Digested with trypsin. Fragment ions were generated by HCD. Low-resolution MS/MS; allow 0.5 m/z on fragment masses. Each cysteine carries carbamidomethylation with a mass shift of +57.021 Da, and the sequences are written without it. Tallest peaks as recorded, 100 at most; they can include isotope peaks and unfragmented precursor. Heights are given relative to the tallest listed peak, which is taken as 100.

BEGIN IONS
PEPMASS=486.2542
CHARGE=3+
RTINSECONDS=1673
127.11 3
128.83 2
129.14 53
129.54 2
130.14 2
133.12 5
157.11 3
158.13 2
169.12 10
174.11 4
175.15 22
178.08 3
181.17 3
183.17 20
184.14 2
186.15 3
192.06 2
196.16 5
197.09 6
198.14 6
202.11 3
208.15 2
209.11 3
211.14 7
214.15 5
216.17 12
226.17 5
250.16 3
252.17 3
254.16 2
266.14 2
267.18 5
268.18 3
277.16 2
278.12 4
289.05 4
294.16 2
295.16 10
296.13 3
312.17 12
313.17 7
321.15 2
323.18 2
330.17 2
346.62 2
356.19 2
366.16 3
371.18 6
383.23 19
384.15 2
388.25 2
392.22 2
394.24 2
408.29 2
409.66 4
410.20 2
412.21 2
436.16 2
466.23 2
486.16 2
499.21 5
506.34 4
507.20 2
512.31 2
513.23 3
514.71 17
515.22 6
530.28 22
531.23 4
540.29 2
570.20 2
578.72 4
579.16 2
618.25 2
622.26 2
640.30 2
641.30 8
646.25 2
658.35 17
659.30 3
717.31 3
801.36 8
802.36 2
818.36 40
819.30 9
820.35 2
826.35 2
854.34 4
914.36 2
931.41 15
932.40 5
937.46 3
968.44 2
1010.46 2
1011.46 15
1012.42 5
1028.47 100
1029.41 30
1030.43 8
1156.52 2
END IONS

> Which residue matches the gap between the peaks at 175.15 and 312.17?
The difference is 137.02, which corresponds to histidine (H), residue mass 137.06.

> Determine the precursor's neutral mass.
A neutral mass of 1455.741 Da follows from (m/z − 1.00728) × 3.

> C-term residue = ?
Arginine, symbol R.

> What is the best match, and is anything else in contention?
VNSKPICQFAHR
Match confidence: high

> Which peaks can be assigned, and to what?
ion	m/z
y1	175.15
a2	186.15
b2-NH3	197.09
b2	214.15
y2-H2O	294.16
y2-NH3	295.16
y2	312.17
y3-NH3	366.16
y3	383.23
y3 isotope	384.15
y7++	466.23
y4-NH3	513.23
y8++	514.71
y4	530.28
y4 isotope	531.23
y5-H2O	640.30
y5	658.35
y5 isotope	659.30
y6-NH3	801.36
y6-NH3 isotope	802.36
y6	818.36
y6 isotope	819.30
y7	931.41
y7 isotope	932.40
y8-NH3	1011.46
y8-NH3 isotope	1012.42
y8	1028.47
y8 isotope	1029.41

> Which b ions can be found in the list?
b2.

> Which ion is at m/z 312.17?
Identity of m/z 312.17: y2 - the last 2 residues (HR), charge 1+.